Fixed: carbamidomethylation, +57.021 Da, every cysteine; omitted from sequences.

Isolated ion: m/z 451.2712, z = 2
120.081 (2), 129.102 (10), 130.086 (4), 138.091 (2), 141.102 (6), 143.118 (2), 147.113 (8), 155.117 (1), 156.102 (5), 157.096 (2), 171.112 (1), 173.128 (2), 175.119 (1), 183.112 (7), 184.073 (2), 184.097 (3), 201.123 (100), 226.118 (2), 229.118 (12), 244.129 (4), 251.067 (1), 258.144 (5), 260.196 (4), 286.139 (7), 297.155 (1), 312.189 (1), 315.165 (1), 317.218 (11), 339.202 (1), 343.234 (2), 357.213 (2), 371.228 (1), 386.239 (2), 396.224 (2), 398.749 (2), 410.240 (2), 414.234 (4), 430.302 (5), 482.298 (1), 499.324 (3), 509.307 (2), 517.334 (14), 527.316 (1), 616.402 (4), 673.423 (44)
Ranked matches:
1. DLGVSLGIK: very high, 99%
Mods: none | Theoretical neutral mass: 900.5280 Da | Mass error: -0.2 ppm | Share of listed intensity explained: 81% | Bond coverage: 7 of 8 | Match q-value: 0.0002 | Organism: Chlorella vulgaris | Neutral mass: 900.528 Da | Order not shown by the fragments: D1-L2
Fragment matches: y1-H2O at 129.102 | y1-NH3 at 130.086 | internal LG-CO at 143.118 | y1 at 147.113 | internal GV at 157.096 | internal LG at 171.112 | a2 at 201.123 | internal GVS-H2O at 226.118 | b2 at 229.118 | internal GVS at 244.129 | a3 at 258.144 | y2 at 260.196 | b3 at 286.139 | y3 at 317.218 | internal LGVS at 357.213 | internal SLGI at 371.228 | y4 at 430.302 | y5-H2O at 499.324 | y5 at 517.334 | y6 at 616.402 | y7 at 673.423

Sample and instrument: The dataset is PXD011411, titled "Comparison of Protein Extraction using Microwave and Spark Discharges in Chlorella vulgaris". Organism: Chlorella vulgaris. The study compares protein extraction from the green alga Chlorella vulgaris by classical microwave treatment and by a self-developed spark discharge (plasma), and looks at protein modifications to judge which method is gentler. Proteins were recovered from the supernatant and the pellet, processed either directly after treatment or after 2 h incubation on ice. Sample conditions: material: whole cells; treatment: spark discharge; extract: pellet; time: directly processed. The enzyme used for digestion was trypsin. Acquired on Q Exactive with HCD.